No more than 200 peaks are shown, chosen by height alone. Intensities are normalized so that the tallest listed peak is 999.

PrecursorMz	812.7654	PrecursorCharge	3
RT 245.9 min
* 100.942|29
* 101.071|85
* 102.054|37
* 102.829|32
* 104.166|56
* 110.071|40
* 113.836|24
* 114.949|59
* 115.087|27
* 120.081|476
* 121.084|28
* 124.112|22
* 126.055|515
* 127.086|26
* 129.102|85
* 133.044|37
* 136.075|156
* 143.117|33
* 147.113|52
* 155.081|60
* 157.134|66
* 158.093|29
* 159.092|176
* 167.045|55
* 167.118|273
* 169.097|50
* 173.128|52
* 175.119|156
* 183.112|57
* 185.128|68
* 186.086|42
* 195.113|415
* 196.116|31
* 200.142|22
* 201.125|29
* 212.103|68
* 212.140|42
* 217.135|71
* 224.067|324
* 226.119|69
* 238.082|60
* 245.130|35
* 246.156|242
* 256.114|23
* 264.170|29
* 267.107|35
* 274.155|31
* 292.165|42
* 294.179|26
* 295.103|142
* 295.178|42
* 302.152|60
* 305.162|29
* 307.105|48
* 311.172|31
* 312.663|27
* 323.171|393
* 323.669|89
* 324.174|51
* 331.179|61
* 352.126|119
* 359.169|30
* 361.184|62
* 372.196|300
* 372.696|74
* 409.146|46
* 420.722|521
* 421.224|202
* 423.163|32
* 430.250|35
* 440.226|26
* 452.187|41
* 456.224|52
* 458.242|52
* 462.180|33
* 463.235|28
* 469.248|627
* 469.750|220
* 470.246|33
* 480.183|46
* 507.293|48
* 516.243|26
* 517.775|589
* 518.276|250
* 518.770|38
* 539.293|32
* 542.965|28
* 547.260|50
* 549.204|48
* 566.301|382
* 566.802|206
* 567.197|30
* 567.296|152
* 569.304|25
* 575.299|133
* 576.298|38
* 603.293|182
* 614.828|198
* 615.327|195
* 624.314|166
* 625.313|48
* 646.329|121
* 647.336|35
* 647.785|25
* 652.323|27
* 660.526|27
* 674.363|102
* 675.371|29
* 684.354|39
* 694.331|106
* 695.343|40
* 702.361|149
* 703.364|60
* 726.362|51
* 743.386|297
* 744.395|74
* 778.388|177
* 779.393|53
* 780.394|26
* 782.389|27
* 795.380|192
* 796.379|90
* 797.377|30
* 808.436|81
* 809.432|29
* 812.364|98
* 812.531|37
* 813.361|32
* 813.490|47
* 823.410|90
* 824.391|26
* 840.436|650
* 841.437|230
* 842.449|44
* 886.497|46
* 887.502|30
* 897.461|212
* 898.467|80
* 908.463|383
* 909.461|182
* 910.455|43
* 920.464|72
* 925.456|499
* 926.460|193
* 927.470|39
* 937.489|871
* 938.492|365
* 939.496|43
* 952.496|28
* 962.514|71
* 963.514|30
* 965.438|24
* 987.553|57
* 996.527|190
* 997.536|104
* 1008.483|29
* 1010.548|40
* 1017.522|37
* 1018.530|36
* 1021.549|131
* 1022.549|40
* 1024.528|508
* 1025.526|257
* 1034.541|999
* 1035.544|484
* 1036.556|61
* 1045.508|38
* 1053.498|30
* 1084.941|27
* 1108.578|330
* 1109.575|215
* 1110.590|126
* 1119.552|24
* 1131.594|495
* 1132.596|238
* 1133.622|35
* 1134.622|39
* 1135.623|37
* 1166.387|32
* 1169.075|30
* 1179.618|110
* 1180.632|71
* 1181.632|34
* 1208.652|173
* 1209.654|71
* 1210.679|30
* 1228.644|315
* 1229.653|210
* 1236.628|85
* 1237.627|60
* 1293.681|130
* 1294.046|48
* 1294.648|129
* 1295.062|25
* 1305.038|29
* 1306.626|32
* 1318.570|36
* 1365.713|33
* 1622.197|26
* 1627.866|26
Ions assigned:
  101.071 Q immonium
  120.081 F immonium
  121.084 F immonium iso1
  127.086 GP-CO internal
  136.075 Y immonium
  155.081 GP internal
  157.134 a2
  158.093 y1-NH3
  167.118 b2-H2O
  169.097 AP internal
  175.119 y1
  185.128 b2
  195.113 PP internal
  196.116 PP internal iso1
  212.103 GPG internal
  217.135 PF-CO internal
  226.119 PQ internal
  245.130 PF internal
  264.170 b3-H2O
  292.165 PPP internal
  294.179 VPP internal
  302.152 PFG internal
  323.171 PPQ internal
  324.174 PPQ internal iso1
  359.169 FGPG internal
  372.196 y7^2+
  372.696 y7^2+ iso1
  420.722 y8^2+
  421.224 y8^2+ iso1
  456.224 PFGPG internal
  469.248 y9^2+
  469.750 y9^2+ iso1
  507.293 b5
  517.775 y10^2+
  518.276 y10^2+ iso1
  566.301 y11^2+
  566.802 y11^2+ iso1
  567.296 PPQPF internal
  603.293 PFGPGF internal
  614.828 y12^2+
  615.327 y12^2+ iso1
  624.314 PPQPFG internal
  625.313 PPQPFG internal iso1
  646.329 y6
  647.336 y6 iso1
  726.362 y7-NH3
  743.386 y7
  744.395 y7 iso1
  808.436 b8
  809.432 b8 iso1
  823.410 y8-NH3
  840.436 y8
  841.437 y8 iso1
  908.463 y18-NH3^2+
  920.464 y9-NH3
  937.489 y9
  938.492 y9 iso1
  939.496 y9 iso2
  962.514 b10
  963.514 b10 iso1
  1017.522 y10-NH3
  1018.530 y10-NH3 iso1
  1034.541 y10
  1035.544 y10 iso1
  1036.556 y10 iso2
  1131.594 y11
  1132.596 y11 iso1
  1208.652 b12
  1209.654 b12 iso1
  1228.644 y12
  1229.653 y12 iso1
Suggested sequence: LAPPQPFGPGFVPPPPPPPYGPGR [almost certain, 99%]
Modified residues: none; Precursor error: -1.9 ppm; Explained intensity: 59%; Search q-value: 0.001; Neutral mass: 2435.274 Da; Residues the ladder does not order: L1-A2, P3-Q5, P6-G8, P9-G10, F11-V12, P19-G23

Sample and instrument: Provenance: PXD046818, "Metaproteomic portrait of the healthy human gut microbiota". Sample conditions: organism: human gut metagenome; material: feces; clinical group: healthy. Digestion protease: trypsin. Fragmentation by HCD; spectra measured on orbitrap.